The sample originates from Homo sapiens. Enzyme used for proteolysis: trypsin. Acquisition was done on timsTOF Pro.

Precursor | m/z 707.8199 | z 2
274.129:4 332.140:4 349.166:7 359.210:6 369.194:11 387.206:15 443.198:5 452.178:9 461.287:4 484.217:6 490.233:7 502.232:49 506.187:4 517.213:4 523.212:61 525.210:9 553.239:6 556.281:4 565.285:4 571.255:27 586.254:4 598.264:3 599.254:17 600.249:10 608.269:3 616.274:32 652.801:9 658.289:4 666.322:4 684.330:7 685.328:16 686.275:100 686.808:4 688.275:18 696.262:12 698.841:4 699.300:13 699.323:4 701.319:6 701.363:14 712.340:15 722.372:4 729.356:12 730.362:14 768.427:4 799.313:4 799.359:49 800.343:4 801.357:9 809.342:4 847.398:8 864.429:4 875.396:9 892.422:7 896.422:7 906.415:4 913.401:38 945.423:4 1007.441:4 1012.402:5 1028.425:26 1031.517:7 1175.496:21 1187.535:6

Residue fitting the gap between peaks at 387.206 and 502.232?
Taking the difference yields 115.026, in agreement with aspartate (D), residue mass 115.027.

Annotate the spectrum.
y2-NH3 332.140
y2 349.166
a3 359.210
b3-H2O 369.194
b3 387.206
b4-H2O 484.217
internal-FDNL 490.233
b4 502.232
y3-NH3 506.187
y3 523.212
b5-H2O 598.264
b5 616.274
y4 686.275
parent-NH3++ 699.300
a6 701.363
b6 729.356
y5 799.359
a7 864.429
b7-NH3 875.396
b7 892.422
y6 913.401
y7 1028.425
y8 1175.496

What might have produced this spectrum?
(pyro)-QKFDNLYC(pam)C(pam)R
Probability correct: 99%